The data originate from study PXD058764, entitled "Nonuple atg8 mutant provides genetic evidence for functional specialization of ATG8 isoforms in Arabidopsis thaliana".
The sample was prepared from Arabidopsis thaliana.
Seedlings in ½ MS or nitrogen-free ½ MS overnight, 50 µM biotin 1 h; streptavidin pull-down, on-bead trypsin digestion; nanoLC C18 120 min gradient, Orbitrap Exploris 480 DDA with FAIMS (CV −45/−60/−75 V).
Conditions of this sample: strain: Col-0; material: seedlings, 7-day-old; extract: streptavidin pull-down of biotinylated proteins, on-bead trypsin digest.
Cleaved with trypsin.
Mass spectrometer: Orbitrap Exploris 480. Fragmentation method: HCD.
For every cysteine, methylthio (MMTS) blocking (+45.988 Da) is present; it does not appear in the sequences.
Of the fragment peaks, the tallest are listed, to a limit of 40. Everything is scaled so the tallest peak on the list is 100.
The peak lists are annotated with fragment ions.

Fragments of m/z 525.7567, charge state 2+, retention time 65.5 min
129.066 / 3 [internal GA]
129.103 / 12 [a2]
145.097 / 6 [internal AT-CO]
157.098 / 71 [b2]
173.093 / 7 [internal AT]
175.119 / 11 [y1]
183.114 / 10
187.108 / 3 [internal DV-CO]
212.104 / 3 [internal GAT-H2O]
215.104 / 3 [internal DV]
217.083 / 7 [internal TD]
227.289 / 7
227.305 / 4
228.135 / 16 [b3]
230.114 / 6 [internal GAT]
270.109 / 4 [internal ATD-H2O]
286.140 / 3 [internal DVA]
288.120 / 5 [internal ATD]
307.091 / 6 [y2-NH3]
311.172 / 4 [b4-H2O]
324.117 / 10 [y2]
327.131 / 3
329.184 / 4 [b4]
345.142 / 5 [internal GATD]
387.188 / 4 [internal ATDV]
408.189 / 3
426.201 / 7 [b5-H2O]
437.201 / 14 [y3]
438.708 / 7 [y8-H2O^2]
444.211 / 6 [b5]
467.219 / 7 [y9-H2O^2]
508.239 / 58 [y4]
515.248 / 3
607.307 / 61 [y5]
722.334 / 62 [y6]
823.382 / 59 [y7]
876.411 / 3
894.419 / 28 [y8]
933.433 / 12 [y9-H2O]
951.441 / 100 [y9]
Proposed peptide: VGATDVAICR - 99%
Chemical formula: C42H75N13O14S2
Calculated mass: 1049.4998 Da
Error: -0.9 ppm
Residues whose order the peaks leave open: none